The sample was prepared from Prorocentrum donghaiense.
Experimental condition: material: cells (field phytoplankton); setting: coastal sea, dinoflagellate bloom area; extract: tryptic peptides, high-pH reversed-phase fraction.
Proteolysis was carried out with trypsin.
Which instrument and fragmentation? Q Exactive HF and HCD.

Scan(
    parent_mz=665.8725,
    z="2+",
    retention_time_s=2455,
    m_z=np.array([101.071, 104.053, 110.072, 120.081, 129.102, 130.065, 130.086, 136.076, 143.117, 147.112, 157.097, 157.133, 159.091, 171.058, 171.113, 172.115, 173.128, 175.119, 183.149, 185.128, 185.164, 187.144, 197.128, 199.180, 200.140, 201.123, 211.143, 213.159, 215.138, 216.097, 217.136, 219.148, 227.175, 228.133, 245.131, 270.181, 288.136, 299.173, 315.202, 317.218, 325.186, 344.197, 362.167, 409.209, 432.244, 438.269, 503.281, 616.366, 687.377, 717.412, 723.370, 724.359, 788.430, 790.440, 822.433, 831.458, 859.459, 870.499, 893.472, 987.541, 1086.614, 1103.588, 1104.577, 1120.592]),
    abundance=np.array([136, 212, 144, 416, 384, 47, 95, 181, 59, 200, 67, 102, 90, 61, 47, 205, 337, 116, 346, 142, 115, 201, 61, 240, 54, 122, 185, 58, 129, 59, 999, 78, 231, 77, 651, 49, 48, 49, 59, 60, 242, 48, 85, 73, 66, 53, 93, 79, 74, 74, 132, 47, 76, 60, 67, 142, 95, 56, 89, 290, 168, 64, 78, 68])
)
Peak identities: 147.112 -> y1 +K; 409.209 -> y3 +FD; 723.370 -> y7; 822.433 -> y8 +V; 893.472 -> y9 +A; 1120.592 -> y11 +NL; 211.143 -> b2 +PL; 325.186 -> b3 +N; 438.269 -> b4 +L; 129.102 -> y1-H2O; 130.086 -> y1-NH3; 183.149 -> a2; 216.097 -> GTG internal; 228.133 -> AVG internal; 299.173 -> NLA internal; 362.167 -> VFD internal; 120.081 -> imm. F
Rank 1: PLNLAVGTGVFDK, very high
Chemical formula: C61H99N15O18
Calculated monoisotopic mass: 1329.7293 Da
Error: +0.9 ppm
Matched intensity: 28%
Cleavages seen: 7 of 12
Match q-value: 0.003